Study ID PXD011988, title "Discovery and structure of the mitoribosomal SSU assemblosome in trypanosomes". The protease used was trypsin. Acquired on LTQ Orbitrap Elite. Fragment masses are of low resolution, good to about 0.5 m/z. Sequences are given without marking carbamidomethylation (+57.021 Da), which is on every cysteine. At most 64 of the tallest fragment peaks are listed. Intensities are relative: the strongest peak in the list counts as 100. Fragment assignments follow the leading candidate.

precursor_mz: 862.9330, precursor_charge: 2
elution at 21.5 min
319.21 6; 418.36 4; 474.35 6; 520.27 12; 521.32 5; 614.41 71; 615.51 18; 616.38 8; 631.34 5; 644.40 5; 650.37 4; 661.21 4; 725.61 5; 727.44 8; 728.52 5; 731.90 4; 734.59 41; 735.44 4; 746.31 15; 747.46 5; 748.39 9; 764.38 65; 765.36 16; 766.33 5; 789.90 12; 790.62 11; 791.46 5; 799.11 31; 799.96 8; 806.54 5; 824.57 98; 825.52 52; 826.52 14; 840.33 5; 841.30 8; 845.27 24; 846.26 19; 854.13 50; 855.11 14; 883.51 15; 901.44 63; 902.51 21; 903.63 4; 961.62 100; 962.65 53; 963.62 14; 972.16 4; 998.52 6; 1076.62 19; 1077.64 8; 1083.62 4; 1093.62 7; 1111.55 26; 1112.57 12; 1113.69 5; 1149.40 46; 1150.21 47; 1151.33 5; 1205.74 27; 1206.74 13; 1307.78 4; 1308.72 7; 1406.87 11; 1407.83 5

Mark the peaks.
y9 961.62, y8 824.57, y6 614.41, b6 764.38, b7 901.44, y9 isotope 962.65, y8 isotope 825.52, precursor-H2O 2+ 854.13, y13 2+ 734.59, y14 2+ 799.11, y11 1205.74, b9 1111.55, b7 isotope 902.51, y10 1076.62, y6 isotope 615.51, b6 isotope 765.36, b7-H2O 883.51, b6-H2O 746.31, y11 isotope 1206.74, y14-H2O 2+ 789.90, b9 isotope 1112.57, b4 520.27, b12 1406.87, y10 isotope 1077.64, y7 727.44, b9-H2O 1093.62, y3 319.21, b8 998.52, b5-H2O 631.34, b12 isotope 1407.83, y8-H2O 806.54, b4 isotope 521.32, y7 isotope 728.52, a9 1083.62, y4 418.36, b11 1307.78

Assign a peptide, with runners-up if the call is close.
KEFDEDHPLPVVGSR
Confidence in the match: 99%